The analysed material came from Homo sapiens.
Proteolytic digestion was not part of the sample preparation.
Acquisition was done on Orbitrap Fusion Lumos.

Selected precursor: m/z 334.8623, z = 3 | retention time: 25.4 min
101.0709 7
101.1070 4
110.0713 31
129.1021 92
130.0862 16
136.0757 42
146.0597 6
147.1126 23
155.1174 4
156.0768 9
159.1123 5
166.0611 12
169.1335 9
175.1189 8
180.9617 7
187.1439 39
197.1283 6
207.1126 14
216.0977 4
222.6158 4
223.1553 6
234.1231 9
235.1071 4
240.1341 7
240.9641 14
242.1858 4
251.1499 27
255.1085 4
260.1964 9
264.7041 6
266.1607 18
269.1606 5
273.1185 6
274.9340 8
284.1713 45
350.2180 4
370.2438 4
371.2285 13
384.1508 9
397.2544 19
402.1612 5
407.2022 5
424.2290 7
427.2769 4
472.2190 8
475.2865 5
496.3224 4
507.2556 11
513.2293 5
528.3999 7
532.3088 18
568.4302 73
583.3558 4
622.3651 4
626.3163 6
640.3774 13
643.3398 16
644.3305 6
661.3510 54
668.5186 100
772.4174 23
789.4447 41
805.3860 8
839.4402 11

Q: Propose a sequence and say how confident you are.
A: KAYGSVIHK
ID confidence: 99%
Competing matches: none

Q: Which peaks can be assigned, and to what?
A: a1 (101.1070); imm H (110.0713); y1-H2O (129.1021); y1-NH3 (130.0862); imm Y (136.0757); y1 (147.1126); y2-H2O (266.1607); y2 (284.1713); VIH internal (350.2180); y3 (397.2544); y4 (496.3224); b5 (507.2556); y5 (583.3558); y6-H2O (622.3651); y6 (640.3774); b8-NH3 (839.4402)

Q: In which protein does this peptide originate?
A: Zinc finger and BTB domain-containing protein 17 (ZBTB17, Q13105), residues 299 to 307.

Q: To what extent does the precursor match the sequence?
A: theoretical_mz=334.8625; error=-0.7 ppm.